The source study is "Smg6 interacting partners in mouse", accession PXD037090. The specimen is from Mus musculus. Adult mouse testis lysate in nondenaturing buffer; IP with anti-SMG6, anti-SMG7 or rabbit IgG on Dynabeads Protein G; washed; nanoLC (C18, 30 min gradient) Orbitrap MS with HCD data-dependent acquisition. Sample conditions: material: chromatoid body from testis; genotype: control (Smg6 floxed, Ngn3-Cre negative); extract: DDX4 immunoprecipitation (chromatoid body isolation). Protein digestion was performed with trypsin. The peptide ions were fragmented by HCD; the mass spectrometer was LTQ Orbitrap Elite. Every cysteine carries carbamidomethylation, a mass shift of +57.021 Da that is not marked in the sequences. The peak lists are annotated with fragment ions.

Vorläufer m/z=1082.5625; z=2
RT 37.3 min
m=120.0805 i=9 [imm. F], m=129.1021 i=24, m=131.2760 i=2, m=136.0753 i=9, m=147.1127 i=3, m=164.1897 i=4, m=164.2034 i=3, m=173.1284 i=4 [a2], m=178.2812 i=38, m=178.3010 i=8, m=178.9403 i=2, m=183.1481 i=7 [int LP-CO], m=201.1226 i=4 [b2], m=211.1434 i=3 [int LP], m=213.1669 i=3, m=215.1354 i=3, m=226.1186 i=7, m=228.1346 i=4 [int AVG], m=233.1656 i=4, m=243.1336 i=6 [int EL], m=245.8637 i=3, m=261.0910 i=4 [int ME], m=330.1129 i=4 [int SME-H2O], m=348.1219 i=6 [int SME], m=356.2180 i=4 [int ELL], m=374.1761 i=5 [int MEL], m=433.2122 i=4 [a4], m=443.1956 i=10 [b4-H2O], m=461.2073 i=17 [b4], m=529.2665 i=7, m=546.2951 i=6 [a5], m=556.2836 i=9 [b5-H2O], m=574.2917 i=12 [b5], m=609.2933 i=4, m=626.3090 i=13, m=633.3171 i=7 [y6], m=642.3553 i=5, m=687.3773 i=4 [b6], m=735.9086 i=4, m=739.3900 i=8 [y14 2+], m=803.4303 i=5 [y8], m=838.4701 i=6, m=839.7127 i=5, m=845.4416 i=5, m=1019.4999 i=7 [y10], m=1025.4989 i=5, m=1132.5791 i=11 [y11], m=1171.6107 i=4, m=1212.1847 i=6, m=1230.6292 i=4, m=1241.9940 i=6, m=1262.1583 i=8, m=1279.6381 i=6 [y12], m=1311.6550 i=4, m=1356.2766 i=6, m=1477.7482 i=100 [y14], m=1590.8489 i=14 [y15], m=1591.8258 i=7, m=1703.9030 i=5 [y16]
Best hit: LSMELLPTFLSEAVGACAVR
Confidence in the match: highly likely, 90%
Mods: only the fixed ones
Elemental formula: C95H158N24O29S2
Intensity explained: 58%
Bond coverage: 9 of 19
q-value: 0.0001
Protein match: Glycerol-3-phosphate acyltransferase 2, mitochondrial (Gpat2, Q14DK4)
Residues whose order the peaks leave open: L1-S2, M3-E4, P7-T8, S11-E12, A13-V14, G15-R20